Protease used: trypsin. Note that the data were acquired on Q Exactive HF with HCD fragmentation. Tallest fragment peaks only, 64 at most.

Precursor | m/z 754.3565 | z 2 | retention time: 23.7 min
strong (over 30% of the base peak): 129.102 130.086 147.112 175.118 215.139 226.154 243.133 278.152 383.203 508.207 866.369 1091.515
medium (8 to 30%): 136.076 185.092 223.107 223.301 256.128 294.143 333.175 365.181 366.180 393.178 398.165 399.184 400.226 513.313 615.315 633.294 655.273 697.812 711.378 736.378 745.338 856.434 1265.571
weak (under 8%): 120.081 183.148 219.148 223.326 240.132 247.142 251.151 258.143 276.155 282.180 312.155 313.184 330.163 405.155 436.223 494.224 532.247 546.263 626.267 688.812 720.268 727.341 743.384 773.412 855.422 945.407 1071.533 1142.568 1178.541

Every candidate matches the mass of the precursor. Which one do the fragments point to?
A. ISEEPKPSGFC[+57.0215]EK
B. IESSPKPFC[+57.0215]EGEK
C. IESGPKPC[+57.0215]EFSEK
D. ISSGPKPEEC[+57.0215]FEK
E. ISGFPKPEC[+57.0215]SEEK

B; IESSPKPFC[+57.0215]EGEK.

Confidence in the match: 0.99
Peak annotations: 120.081 is Imm-F, 129.102 is y1-H2O, 130.086 is y1-NH3, 147.112 is y1, 215.139 is a2, 243.133 is b2, 258.143 is y2-H2O, 276.155 is y2, 312.155 is b3-H2O, 313.184 is int SPK, 330.163 is b3, 333.175 is y3, 399.184 is b4-H2O, 405.155 is int PFC[+57.0215], 546.263 is y9(2+), 633.294 is y11(2+), 688.812 is y12-H2O(2+), 697.812 is y12(2+), 720.268 is int PFC[+57.0215]EGE, 866.369 is y7, 1091.515 is y9, 1178.541 is y10, 1265.571 is y11